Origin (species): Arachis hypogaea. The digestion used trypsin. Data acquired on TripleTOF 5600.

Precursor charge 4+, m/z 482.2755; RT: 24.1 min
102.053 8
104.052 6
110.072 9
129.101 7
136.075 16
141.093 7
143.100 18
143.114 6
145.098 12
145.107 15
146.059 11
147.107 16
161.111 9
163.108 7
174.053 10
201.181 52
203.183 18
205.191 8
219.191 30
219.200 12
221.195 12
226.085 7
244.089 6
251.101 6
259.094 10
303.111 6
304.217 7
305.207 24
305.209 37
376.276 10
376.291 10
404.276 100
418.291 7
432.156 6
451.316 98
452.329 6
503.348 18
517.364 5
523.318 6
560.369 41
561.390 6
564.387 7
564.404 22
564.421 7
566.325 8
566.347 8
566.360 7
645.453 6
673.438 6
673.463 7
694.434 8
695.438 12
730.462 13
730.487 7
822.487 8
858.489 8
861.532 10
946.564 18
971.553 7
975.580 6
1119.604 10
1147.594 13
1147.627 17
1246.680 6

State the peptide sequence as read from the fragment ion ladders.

In neutral form, the 4+ precursor at m/z 482.2755 has a mass of 1925.073 Da.

Beginning at water plus a proton (19.018), read the y ions from the C-terminus:
y1 451.316: +432.298 = K(+304.21)
y2 564.404: +113.088 = L/I
y4 822.487: +258.083 = a gap consistent with E + E
The last y ion falls 1103.59 short of MH+, which corresponds to a gap (residues unknown)

Stepping through the b ions from the N-terminus, beginning from a proton (1.007):
b1 404.276: +403.269 = V with the terminal +304.21
b2 503.348: +99.072 = V
b3 560.369: +57.021 = G
b4 673.463: +113.094 = L/I
b5 730.487: +57.024 = G
b6 861.532: +131.045 = M

Joining the ladders at b 861.532 and y 822.487: 243.07 = a gap that may be D + Q, or E + N (this step gives no order)

What the steps support is [iTRAQ8plex]-VVGLGM[243.07 Da][258.083 Da]LK[iTRAQ8plex]; they leave the rest open. L is written for L/I.

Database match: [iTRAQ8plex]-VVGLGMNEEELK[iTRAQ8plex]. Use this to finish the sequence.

- NE: calculated 243.086, observed 243.07
- EE: calculated 258.085, observed 258.083
Whole peptide: calculated 1925.075 Da, measured 1925.073.

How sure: 99%
Ions assigned: 404.28: b1; 451.32: y1; 560.37: b3; 564.40: y2; 503.35: b2; 861.53: b6; 376.29: a1; 822.49: y4; 730.49: b5; 673.46: b4; 303.11: int(GMN); 104.05: immonium M; 432.16: int(GMNE)